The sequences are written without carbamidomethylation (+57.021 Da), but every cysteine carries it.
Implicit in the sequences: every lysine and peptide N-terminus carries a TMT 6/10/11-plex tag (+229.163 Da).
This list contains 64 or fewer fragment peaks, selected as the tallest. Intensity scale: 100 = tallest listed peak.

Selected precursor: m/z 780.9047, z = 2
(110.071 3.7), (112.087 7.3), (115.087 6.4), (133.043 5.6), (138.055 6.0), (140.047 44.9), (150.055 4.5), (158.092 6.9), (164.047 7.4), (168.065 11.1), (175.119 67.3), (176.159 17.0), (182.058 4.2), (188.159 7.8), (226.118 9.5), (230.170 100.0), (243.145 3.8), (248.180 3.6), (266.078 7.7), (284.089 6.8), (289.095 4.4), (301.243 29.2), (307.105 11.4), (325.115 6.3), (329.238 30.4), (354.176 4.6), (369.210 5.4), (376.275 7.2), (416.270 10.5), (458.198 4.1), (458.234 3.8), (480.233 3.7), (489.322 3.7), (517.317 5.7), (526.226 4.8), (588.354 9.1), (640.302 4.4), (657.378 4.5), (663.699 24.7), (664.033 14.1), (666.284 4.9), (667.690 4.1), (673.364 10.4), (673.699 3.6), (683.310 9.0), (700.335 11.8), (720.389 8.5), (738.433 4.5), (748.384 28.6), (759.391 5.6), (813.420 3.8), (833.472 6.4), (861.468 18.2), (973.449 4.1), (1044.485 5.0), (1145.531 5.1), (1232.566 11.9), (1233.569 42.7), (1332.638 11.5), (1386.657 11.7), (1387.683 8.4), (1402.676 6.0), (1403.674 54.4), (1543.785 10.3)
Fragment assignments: y1 (175.12), y6 (700.34), y7 (813.42), y8 (973.45), y9 (1044.49), y10 (1145.53), y11 (1232.57), b1 (329.24), b2 (416.27), b3 (517.32), b4 (588.35), b5 (748.38), b6 (861.47), y1-NH3 (158.09), y4-NH3 (458.20), y6-NH3 (683.31), a1 (301.24), a3 (489.32), a5 (720.39), a6 (833.47), PQQ internal (354.18), PQQGD internal (526.23), Imm-R-NH3 (112.09), Imm-C(cam) (133.04), cleaved tag (230.17)
Peptide candidates:
* VSTACLPQQGDR, near certain, 99%
Chemical formula: C61[13C]4H110N19[15N]O22S
Mass error: +1.3 ppm
Matched intensity: 49%
Bond coverage: 7 of 11
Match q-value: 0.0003
Protein match: Peptidase S1 domain-containing protein (NEMVEDRAFT_v1g209768, A7SBN1)
Neutral mass: 1559.795 Da
Order taken from the database: P7-D11

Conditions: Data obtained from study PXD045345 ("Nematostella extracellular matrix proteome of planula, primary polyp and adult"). Sampled organism(s): Nematostella vectensis. Sample conditions: material: decellularized mesoglea (extracellular matrix). Enzyme used for proteolysis: trypsin. Mass spectrometer: Q Exactive.